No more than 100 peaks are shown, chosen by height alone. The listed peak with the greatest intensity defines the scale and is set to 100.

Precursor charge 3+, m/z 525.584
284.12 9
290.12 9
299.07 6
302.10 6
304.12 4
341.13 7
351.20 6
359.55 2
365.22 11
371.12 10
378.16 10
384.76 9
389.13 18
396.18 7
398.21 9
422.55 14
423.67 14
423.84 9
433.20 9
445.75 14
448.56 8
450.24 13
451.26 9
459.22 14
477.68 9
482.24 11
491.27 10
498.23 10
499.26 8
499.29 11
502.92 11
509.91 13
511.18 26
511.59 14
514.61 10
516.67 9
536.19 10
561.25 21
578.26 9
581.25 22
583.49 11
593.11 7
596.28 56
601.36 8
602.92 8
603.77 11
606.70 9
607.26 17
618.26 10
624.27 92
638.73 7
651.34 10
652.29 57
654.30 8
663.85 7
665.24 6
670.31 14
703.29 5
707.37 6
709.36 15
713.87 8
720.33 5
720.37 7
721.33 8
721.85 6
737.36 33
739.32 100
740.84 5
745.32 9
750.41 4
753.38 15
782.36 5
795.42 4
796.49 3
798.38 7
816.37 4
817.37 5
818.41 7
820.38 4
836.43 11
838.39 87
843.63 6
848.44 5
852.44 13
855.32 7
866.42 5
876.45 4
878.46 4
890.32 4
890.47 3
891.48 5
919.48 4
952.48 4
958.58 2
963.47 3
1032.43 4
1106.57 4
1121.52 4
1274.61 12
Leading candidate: SHDGNLLVSADDFGK - 0.99
Modified residues: none
Calculated mass: 1573.7372 Da
Intensity explained: 47%
Backbone bonds with an ion: 7 of 14
Species: Rattus norvegicus
Annotation:
302.10  int(ADD)
304.12  b6-NH3(2+)
351.20  y3
389.13  int(SADD)
511.18  b5
581.25  y5
596.28  a6
603.77  b12-H2O(2+)
607.26  b6-NH3
624.27  b6
652.29  y6
709.36  a7
720.33  b7-NH3
737.36  b7
739.32  y7
818.41  b8-H2O
820.38  y8-H2O
836.43  b8
838.39  y8

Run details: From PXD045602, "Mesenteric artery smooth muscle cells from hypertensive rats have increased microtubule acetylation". The sample was sourced from Rattus norvegicus. Sample conditions: material: mesenteric artery; extract: anti-acetylated tubulin immunoprecipitation, trypsin and Glu-C digest. The digest was prepared with trypsin. Analysis was carried out on timsTOF Pro. Multiply charged fragments may be listed at their singly charged m/z, since the data were charge-deconvoluted.